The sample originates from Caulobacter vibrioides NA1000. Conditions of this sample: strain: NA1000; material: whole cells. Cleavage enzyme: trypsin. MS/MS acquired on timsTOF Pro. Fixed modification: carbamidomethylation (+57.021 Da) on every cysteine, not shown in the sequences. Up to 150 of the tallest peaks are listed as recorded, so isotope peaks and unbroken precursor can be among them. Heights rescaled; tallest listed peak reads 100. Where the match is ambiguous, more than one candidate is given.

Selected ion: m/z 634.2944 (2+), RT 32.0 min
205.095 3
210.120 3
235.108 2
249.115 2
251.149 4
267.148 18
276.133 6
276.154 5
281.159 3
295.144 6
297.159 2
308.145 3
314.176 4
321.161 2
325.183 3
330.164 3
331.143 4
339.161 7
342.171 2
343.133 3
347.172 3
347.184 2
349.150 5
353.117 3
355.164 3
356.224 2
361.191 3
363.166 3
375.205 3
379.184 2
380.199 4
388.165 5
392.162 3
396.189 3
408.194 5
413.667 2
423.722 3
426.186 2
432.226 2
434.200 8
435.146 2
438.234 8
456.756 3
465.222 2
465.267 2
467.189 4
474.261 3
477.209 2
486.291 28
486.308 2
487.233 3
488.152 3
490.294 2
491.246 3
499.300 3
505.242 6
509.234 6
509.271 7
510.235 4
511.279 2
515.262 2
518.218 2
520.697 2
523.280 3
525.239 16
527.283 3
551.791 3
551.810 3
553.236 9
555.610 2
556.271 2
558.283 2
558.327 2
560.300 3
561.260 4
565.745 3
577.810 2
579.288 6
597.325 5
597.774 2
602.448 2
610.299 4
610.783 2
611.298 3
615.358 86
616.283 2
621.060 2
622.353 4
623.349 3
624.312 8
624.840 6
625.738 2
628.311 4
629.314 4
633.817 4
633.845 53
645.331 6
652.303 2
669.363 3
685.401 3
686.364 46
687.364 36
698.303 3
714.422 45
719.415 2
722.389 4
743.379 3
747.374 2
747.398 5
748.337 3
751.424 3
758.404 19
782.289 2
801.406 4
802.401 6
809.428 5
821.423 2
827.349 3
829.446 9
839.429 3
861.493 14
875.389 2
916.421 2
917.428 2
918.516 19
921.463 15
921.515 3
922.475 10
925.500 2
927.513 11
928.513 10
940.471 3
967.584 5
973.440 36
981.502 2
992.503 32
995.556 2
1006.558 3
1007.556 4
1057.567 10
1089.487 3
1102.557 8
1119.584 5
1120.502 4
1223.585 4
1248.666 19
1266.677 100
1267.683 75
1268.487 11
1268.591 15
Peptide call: FFGDDAEPIEK
ID confidence: high, 99%
Chemical formula: C58H82N12O20 | Precursor mass error: -2.0 ppm | Explained intensity: 17% | From protein: DNA polymerase III subunit alpha (dnaE1, B8GWS6) | Position in protein: 1053-1063 | Observed mass: 1266.574 Da
What each peak is: 276.15 y(2), 486.29 y(4), 686.36 y(6), 801.41 y(7), 916.42 y(8), 973.44 y(9), 487.23 y(9) 2+, 1120.50 y(10), 295.14 b(2), 467.19 b(4), 782.29 b(7), 597.33 y(5)-H2O, 267.15 a(2), 687.36 y(6) 13C, 917.43 y(8) 13C